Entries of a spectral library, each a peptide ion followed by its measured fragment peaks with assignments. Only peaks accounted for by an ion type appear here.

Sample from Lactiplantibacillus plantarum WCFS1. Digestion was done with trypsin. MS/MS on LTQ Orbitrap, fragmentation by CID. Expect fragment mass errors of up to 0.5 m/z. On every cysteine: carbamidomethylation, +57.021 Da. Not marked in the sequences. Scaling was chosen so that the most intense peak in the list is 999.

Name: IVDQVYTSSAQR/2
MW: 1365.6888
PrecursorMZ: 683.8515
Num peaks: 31
303.25 43 y2
328.24 35 b3
374.29 104 y3
456.20 68 b4
461.19 303 y4
462.38 59 y4 13C
527.22 37 a5
537.24 45 b5-H2O
538.17 106 b5-NH3
548.27 293 y5
549.34 65 y5 13C
555.36 245 b5
556.35 55 b5 13C
649.34 429 y6
650.32 92 y6 13C
675.07 423 parent-H2O^2+
701.28 25 b6-NH3
718.28 117 b6
801.45 48 b7-H2O
812.39 999 y7
813.48 292 y7 13C
819.25 78 b7
820.13 43 b7 13C
906.34 70 b8
911.52 178 y8
912.47 60 y8 13C
1039.59 50 y9
1137.46 29 y10-NH3
1154.39 285 y10
1155.46 107 y10 13C
1192.43 39 b11
Conf.: 99%

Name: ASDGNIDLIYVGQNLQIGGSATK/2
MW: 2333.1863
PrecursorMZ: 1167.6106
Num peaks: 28
520.21 160 y6
558.97 47 y11^2+
633.43 197 y7
761.27 89 y8
874.35 76 y9
881.37 185 b9-H2O
882.27 209 b9-NH3
899.27 225 b9
988.16 81 y10
1062.66 141 b10
1116.43 56 y11
1144.44 466 b11-NH3
1145.34 60 b11-NH3 13C
1173.48 146 y12
1218.37 85 b12
1254.49 48 y13-H2O
1255.63 75 y13-NH3
1272.60 458 y13
1417.58 49 y14-H2O
1435.57 999 y14
1436.61 628 y14 13C
1548.70 360 y15
1661.88 59 y16
1662.82 71 y16 13C
1701.52 184 b16
1777.11 171 y17
1796.74 58 b17-H2O
1797.82 146 b17-NH3
Conf.: 99%

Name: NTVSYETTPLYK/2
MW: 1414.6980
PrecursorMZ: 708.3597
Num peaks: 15
520.28 764 y4
565.21 169 b5
591.75 140 y10-H2O^2+
621.41 376 y5
694.37 254 b6
699.61 999 parent-H2O^2+
722.23 136 y6
777.15 130 b7-H2O
851.42 327 y7
896.42 261 b8
1014.30 455 y8
1083.44 193 y9-H2O
1101.41 730 y9
1200.59 544 y10
1269.50 290 b11
Conf.: 99%

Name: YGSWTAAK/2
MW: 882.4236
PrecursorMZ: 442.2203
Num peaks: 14
193.14 27 a2
221.01 146 b2
289.24 23 y3
308.11 39 b3
323.23 189 y6-H2O^2+
390.29 63 y4
433.32 999 parent-H2O^2+
576.25 112 y5
577.38 20 y5 13C
645.29 74 y6-H2O
663.27 347 y6
664.34 14 y6 13C
702.37 33 y7-H2O
720.32 188 y7
Conf.: 99%